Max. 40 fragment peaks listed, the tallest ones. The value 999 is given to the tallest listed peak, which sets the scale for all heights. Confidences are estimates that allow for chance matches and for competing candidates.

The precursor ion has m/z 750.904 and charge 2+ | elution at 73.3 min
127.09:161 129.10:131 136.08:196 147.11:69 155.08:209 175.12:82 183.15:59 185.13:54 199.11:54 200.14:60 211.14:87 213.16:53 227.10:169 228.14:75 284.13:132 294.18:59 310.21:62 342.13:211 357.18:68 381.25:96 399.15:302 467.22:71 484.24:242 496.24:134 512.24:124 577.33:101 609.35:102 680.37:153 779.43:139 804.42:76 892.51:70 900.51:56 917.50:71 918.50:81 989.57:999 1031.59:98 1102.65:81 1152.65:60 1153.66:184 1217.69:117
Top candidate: GPEDLPLVAIDSFK
Confidence: 0.99
Mods: none; Monoisotopic mass: 1499.7872 Da; Share of listed intensity explained: 76%; Bonds covered: 10 of 13; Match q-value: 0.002; Order not fixed by the main ion series: G1-P2, A9-I10, D11-S12
Interpreted peaks: a2 = 127.09 | y1-H2O = 129.10 | y1 = 147.11 | b2 = 155.08 | internal LP-CO = 183.15 | internal AI = 185.13 | internal PE-CO = 199.11 | internal LP = 211.14 | internal LV = 213.16 | internal PE = 227.10 | b3 = 284.13 | y2 = 294.18 | internal PLV = 310.21 | internal PED = 342.13 | internal PLVA = 381.25 | b4 = 399.15 | a5 = 484.24 | y4 = 496.24 | b5 = 512.24 | y11++ = 609.35 | y6 = 680.37 | y7 = 779.43 | y8 = 892.51 | y9 = 989.57 | y10 = 1102.65 | y11 = 1217.69

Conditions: Enzymatic digestion was performed using trypsin. Mass spectrometer: Orbitrap Fusion Lumos.